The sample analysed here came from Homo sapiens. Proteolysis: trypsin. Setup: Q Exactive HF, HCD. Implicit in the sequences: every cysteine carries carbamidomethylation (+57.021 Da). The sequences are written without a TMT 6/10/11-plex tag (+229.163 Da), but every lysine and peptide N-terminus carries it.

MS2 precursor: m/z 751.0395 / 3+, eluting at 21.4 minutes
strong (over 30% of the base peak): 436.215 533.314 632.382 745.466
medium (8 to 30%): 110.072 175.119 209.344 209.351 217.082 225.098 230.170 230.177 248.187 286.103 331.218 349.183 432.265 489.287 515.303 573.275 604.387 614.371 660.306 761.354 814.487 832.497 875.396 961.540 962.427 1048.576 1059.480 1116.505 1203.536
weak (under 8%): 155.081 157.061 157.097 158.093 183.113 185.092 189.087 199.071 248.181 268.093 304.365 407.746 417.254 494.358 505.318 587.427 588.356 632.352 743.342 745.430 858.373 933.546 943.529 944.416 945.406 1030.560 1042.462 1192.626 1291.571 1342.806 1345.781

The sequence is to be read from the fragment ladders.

The precursor sits at m/z 751.0395 with charge 3+, so the neutral mass is 2250.097 Da.

Starting from water plus a proton (19.018), the y series reads from the C-terminus:
y1 175.119: +156.101 = R
y3 349.183: +174.064 = perhaps S + S
y4 436.215: +87.032 = S
y5 573.275: +137.060 = H
y6 660.306: +87.031 = S
y7 761.354: +101.048 = T
y8 875.396: +114.042 = N
y9 962.427: +87.031 = S
y10 1059.480: +97.053 = P
y11 1116.505: +57.025 = G
y12 1203.536: +87.031 = S
Last y ion to MH+: 1047.57 = residues left unassigned

b ladder, read from the N-terminal end, beginning with a proton (1.007):
b1 331.218: +330.211 = T with the terminal +229.16
b2 432.265: +101.047 = T
b3 533.314: +101.049 = T
b4 632.382: +99.068 = V
b5 745.466: +113.084 = L/I
b6 832.497: +87.031 = S
b7 961.540: +129.043 = E
b8 1048.576: +87.036 = S
b10 1192.626: +144.050 = a gap that could be G + S

Sequence with mass gaps: TTTVLSESSGPSNTSHS[gap 174.064]R. Each L may be isoleucine.

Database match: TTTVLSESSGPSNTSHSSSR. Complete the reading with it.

Gap 174.064 -> SS (174.064)
Whole peptide: calculated 2250.093 Da, measured 2250.097.

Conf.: 0.99
Labelled peaks:
* 110.072 = imm(H)
* 155.081 = int(GP)
* 157.097 = int(PS-28)
* 158.093 = y1-17
* 175.119 = y1
* 185.092 = int(PS)
* 189.087 = int(TS)
* 199.071 = int(SE-18)
* 217.082 = int(SE)
* 225.098 = int(SH)
* 230.170 = intact tag
* 331.218 = b1
* 349.183 = y3
* 432.265 = b2
* 436.215 = y4
* 505.318 = a3
* 515.303 = b3-18
* 533.314 = b3
* 573.275 = y5
* 604.387 = a4
* 614.371 = b4-18
* 632.382 = b4
* 660.306 = y6
* 743.342 = y7-18
* 745.466 = b5
* 761.354 = y7
* 814.487 = b6-18
* 832.497 = b6
* 858.373 = y8-17
* 875.396 = y8
* 933.546 = a7
* 943.529 = b7-18
* 944.416 = y9-18
* 945.406 = y9-17
* 961.540 = b7
* 962.427 = y9
* 1030.560 = b8-18
* 1042.462 = y10-17
* 1048.576 = b8
* 1059.480 = y10
* 1116.505 = y11
* 1192.626 = b10
* 1203.536 = y12